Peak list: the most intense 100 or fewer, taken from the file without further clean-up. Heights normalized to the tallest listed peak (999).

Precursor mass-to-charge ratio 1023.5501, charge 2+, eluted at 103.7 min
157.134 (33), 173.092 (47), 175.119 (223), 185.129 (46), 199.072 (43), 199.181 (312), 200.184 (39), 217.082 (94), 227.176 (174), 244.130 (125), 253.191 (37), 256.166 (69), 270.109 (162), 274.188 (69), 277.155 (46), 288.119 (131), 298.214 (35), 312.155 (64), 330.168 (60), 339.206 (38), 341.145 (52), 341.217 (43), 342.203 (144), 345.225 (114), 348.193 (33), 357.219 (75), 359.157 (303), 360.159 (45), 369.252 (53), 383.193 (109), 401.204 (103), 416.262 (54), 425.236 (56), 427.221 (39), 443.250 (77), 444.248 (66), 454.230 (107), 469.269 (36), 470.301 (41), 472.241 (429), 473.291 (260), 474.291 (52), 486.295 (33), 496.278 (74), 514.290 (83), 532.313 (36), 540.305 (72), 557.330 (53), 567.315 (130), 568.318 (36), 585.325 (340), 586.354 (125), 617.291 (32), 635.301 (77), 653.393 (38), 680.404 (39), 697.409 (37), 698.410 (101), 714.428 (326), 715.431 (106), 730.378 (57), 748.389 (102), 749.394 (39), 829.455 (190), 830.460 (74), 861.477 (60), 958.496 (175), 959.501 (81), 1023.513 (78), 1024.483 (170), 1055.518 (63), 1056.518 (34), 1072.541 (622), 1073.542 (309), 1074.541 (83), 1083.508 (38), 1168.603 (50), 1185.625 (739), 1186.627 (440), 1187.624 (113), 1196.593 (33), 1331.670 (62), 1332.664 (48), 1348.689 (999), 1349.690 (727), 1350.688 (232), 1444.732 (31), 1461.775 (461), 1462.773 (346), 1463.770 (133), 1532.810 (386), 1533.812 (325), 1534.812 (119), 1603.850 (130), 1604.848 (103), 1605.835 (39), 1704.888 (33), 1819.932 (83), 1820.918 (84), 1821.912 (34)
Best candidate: LIDTAALYLNEDQIGAAVR, probability 99%
Chemical formula: C90H148N24O30; Monoisotopic mass: 2045.0793 Da; Intensity explained: 81%; Species: Bombyx mori; Order taken from the database: Q13-G15
Peak assignments:
- 157.134: AL-CO internal
- 173.092: TA internal
- 175.119: y1
- 185.129: AL internal
- 199.072: DT-H2O internal
- 199.181: a2
- 200.184: a2+i
- 217.082: DT internal
- 227.176: b2
- 244.130: TAA internal
- 256.166: AAL internal
- 270.109: DTA-H2O internal
- 274.188: y2
- 277.155: LY internal
- 288.119: DTA internal
- 312.155: IDT-H2O internal
- 330.168: IDT internal
- 342.203: b3
- 345.225: y3
- 348.193: ALY internal
- 359.157: DTAA internal
- 360.159: DTAA internal+i
- 401.204: IDTA internal
- 416.262: y4
- 425.236: b4-H2O
- 443.250: b4
- 486.295: a5
- 496.278: b5-H2O
- 514.290: b5
- 557.330: a6
- 567.315: b6-H2O
- 568.318: b6-H2O+i
- 585.325: b6
- 680.404: b7-H2O
- 698.410: b7
- 714.428: y7
- 715.431: y7+i
- 829.455: y8
- 830.460: y8+i
- 861.477: b8
- 958.496: y9
- 959.501: y9+i
- 1055.518: y10-NH3
- 1056.518: y10-NH3+i
- 1072.541: y10
- 1073.542: y10+i
- 1074.541: y10+2i
- 1168.603: y11-NH3
- 1185.625: y11
- 1186.627: y11+i
- 1187.624: y11+2i
- 1331.670: y12-NH3
- 1332.664: y12-NH3+i
- 1348.689: y12
- 1349.690: y12+i
- 1350.688: y12+2i
- 1461.775: y13
- 1462.773: y13+i
- 1463.770: y13+2i
- 1532.810: y14
- 1533.812: y14+i
- 1534.812: y14+2i
- 1603.850: y15
- 1604.848: y15+i
- 1704.888: y16
- 1819.932: y17

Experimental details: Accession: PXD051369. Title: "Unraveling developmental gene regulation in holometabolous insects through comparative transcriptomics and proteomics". The biological source of the sample is Bombyx mori. Experimental condition: material: whole animal; time: egg, freshly laid (white); stage: egg. The enzyme used for digestion was trypsin. Which instrument and fragmentation? Orbitrap Exploris 480 and HCD.